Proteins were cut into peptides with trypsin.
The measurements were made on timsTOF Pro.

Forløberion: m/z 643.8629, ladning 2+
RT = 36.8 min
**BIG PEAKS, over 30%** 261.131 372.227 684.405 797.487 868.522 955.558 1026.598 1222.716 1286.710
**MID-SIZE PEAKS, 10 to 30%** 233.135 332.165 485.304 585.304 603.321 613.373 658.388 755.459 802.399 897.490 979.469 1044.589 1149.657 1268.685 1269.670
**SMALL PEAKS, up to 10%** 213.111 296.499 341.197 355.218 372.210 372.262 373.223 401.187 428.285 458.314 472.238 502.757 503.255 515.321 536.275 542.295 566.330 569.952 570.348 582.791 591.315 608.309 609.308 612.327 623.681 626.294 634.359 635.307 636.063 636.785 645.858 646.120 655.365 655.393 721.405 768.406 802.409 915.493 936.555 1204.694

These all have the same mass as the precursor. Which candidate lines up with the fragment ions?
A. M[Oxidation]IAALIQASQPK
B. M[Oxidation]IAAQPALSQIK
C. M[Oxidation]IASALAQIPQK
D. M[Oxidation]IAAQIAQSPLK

C, which is M[Oxidation]IASALAQIPQK.

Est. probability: 99%
Fragment annotation:
233.135,a2
261.131,b2
332.165,b3
372.227,y3
401.187,b4-H2O
485.304,y4
570.348,y11 2+
585.304,b6-H2O
603.321,b6
613.373,y5
684.405,y6
797.487,y7
802.409,b8
868.522,y8
897.490,b9-H2O
915.493,b9
955.558,y9
1026.598,y10
1286.710,precursor